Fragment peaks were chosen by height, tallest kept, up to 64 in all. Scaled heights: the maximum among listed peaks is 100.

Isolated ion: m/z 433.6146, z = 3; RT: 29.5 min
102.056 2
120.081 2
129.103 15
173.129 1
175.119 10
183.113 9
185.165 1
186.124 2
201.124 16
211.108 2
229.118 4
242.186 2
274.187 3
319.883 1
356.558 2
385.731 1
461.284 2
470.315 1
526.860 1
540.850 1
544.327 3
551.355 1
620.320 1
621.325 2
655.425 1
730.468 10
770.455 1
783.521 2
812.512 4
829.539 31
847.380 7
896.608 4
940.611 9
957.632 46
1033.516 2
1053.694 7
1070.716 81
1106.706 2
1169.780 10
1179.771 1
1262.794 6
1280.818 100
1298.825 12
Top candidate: EVLKVIRTGKR (confidence 99%)
PTMs: none; Calculated monoisotopic mass: 1297.8194 Da; Precursor mass error: +2.0 ppm; Matched intensity: 61%; Bond coverage: 7 of 10; Taxon: Homo sapiens; Precursor neutral mass: 1297.822 Da
Ions assigned:
102.056: a1+
175.119: y1+
186.124: int(GK)
201.124: a2+
211.108: b2-H2O+
229.118: b2+
242.186: int(LK)
319.883: y8+++
461.284: y4+
470.315: y8-H2O++
526.860: y9-H2O++
551.355: b5-H2O+
730.468: y6+
812.512: y7-NH3+
829.539: y7+
940.611: y8-NH3+
957.632: y8+
1053.694: y9-NH3+
1070.716: y9+
1106.706: b10-H2O+
1169.780: y10+
1298.825: parent+

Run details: Biological source: Homo sapiens. Conditions of this sample: extract: MHC class I immunoprecipitated peptides. No enzymatic digestion preceded the measurement of these peptides. Data acquired on orbitrap.